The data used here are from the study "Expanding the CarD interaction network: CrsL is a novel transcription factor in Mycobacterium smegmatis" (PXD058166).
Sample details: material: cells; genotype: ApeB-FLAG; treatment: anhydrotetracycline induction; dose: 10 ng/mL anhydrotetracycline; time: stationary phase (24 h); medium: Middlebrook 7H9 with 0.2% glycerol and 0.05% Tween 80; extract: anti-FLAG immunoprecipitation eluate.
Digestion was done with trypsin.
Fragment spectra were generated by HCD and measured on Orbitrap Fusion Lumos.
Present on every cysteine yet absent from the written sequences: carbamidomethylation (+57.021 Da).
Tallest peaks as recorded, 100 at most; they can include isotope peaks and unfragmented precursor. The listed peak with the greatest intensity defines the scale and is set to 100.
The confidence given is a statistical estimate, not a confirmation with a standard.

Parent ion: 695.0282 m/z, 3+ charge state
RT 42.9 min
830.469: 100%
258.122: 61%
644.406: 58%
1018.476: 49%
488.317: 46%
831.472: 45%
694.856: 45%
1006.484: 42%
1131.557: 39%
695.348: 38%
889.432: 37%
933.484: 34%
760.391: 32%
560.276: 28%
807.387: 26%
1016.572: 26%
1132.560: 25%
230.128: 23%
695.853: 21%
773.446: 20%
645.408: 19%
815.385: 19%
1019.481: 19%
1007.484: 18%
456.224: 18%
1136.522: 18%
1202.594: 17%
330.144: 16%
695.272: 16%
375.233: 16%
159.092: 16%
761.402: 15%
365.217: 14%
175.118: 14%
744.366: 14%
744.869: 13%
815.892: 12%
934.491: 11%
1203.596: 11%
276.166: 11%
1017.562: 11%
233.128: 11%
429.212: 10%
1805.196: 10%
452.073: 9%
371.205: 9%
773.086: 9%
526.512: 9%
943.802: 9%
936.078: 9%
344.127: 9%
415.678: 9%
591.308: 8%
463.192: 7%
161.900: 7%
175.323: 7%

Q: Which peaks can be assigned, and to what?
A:
y1 +R	175.118
y2 +T	276.166
y3 +V	375.233
y4 +I	488.317
y6 +GV	644.406
y7 +E	773.446
y8 +G	830.469
y10 +SV	1016.572
b5	591.308
b7 +SE	807.387
b10-H2O	1136.522
y6 isotope	645.408
y8 isotope	831.472

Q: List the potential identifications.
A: AKYDLSEPYSVGEGVIVTR
Match confidence: very strong
Competing matches: none

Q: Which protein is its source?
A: ABC amino acid transporter, permease component (MSMEI_6142, I7GAJ0), residues 113 to 131 (other genes whose proteins hold it: 1).